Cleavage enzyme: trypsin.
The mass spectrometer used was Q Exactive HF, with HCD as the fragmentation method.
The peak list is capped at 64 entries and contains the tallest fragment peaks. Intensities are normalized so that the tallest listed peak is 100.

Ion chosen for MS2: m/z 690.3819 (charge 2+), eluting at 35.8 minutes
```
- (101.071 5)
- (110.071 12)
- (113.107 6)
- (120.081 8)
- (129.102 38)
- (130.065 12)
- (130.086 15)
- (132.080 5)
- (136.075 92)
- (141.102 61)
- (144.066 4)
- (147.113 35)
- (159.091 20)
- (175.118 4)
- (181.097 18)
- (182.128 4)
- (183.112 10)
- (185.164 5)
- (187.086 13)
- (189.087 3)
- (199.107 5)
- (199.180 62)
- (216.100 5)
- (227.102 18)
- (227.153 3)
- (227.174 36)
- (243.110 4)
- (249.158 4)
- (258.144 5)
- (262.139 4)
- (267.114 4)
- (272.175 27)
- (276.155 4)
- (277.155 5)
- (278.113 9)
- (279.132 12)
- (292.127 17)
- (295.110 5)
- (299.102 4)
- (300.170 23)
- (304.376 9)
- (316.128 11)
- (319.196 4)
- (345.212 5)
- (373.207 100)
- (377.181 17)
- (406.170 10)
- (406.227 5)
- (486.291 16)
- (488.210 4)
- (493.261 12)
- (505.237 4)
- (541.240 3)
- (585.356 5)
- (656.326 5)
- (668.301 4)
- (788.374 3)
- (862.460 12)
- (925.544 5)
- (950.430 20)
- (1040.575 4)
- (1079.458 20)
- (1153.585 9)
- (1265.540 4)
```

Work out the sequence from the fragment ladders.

The precursor appears at m/z 690.3819 with charge 2+; its neutral mass is 1378.749 Da.

y series, reading in from the C-terminus, initial value water plus a proton (19.018):
y1 147.113: +128.095 = K
y2 276.155: +129.042 = E
y3 373.207: +97.052 = P
y4 486.291: +113.084 = L/I
y5 585.356: +99.065 = V
y7 862.460: +277.104 = a gap that could be N + Y
y9 1153.585: +291.125 = a gap that could be Q + Y
Delta mass, final y ion to intact peptide (MH+): 226.17 = maybe L/I + L/I

Partial sequence: [gap 226.17][gap 291.125][gap 277.104]VLPEK. Any L could be I.

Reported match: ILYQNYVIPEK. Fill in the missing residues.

Gap 226.17 -> IL (226.168)
Gap 291.125 -> YQ (291.122)
Gap 277.104 -> NY (277.106)
The whole peptide comes to 1378.750 Da, against 1378.749 measured.

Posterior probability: 99%
Annotation: 373.207 = y3, 136.075 = Imm-Y, 199.180 = a2, 129.102 = y1-H2O, 227.174 = b2, 147.113 = y1, 227.102 = internal-PE, 377.181 = internal-NYV, 292.127 = internal-YQ, 486.291 = y4, 130.086 = y1-NH3, 862.460 = y7, 406.170 = internal-YQN, 1153.585 = y9, 278.113 = internal-NY, 258.144 = y2-H2O, 199.107 = internal-PE-CO, 277.155 = internal-LY, 585.356 = y5, 101.071 = Imm-Q, 505.237 = internal-QNYV, 249.158 = internal-LY-CO, 243.110 = internal-QN, 276.155 = y2